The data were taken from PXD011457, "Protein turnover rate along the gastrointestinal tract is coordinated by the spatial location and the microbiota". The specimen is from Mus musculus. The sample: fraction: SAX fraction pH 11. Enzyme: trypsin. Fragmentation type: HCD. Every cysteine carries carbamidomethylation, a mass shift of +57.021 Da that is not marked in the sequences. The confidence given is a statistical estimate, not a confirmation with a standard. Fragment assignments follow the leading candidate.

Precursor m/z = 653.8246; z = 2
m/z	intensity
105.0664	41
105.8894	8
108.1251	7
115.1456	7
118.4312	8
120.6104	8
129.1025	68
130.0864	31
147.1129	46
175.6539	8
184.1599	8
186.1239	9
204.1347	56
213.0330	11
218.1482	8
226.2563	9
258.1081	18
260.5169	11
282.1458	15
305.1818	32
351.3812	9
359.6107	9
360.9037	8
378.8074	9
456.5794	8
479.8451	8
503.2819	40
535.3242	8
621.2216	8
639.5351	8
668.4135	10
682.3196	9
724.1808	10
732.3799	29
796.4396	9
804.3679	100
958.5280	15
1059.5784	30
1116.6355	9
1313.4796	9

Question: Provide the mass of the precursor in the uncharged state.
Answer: Take the m/z, subtract 1.00728, multiply what remains by 2, and you get 1305.635 Da.

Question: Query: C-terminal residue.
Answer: Lysine, symbol K.

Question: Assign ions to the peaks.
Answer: y1-H2O at 129.1025 | y1-NH3 at 130.0864 | y1 at 147.1129 | y2-H2O at 186.1239 | y2 at 204.1347 | y3 at 305.1818 | y5 at 503.2819 | b7 at 804.3679 | y9 at 958.5280 | y10 at 1059.5784

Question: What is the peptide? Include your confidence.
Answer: SCTLARDPTTGK
How sure: 0.98
Other contenders: none found

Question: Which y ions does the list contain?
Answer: y1, y2, y3, y5, y9 and y10.

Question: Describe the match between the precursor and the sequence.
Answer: Error 0.0 ppm vs. calculated m/z 653.8246.

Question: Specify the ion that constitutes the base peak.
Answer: It is b7 at m/z 804.3679: the first 7 residues (SCTLARD), charge 1+.